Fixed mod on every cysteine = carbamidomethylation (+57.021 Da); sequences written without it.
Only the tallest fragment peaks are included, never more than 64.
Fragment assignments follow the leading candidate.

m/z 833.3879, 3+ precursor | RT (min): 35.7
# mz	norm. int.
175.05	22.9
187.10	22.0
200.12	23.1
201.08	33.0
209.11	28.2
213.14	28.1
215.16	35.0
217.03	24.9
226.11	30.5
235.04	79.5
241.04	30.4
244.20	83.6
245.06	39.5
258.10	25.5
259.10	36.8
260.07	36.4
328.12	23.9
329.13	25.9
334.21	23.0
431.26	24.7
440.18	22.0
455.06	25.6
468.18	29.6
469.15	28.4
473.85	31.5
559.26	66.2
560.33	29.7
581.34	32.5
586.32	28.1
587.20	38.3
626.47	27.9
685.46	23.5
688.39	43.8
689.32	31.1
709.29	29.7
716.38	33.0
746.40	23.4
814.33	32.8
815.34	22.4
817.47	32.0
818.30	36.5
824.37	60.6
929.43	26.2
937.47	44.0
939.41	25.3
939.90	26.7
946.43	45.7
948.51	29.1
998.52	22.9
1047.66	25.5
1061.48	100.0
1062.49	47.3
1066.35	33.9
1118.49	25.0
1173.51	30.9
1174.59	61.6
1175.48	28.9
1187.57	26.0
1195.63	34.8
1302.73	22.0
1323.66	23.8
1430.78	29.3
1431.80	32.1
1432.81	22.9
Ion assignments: 258.10 y2-NH3 | 431.26 y3 | 440.18 a4 | 468.18 b4 | 473.85 y8++ | 559.26 y5 | 560.33 y5 isotope | 581.34 b5 | 688.39 y6 | 709.29 b6 | 716.38 y12++ | 817.47 y7 | 824.37 b7 | 929.43 y8-NH3 | 937.47 b8 | 946.43 y8 | 998.52 b17++ | 1061.48 y9 | 1062.49 y9 isotope | 1174.59 y10 | 1175.48 y10 isotope | 1195.63 b10 | 1302.73 y11 | 1323.66 b11 | 1431.80 y12 | 1432.81 y12 isotope
Suggested sequence: MQAHIQDLEEQLDEEEGARQK picked at isotope +1
Probability correct: 70%
Alternative assignments: MQAHIQDLEEQ(+0.98)LDEEEGARQK [15%]
Protein: Myosin-10 (MYH10, P35580)

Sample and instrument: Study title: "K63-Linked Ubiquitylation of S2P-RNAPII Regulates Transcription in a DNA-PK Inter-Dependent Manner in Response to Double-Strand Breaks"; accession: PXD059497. Material from Homo sapiens was analysed. The study examines which proteins interact with serine-2-phosphorylated RNA polymerase II (Polr2a) after DNA double-strand breaks. U2OS cells were left untreated or treated with neocarzinostatin for 30 minutes or 2 hours. Lysates were immunoprecipitated with an anti-S2P-RNAPII antibody or control IgG and analysed by label-free quantitation. Digestion was done with trypsin. The instrument in this experiment was Orbitrap Fusion Lumos; ions were fragmented by HCD. Fragment m/z values are accurate only to about 0.5.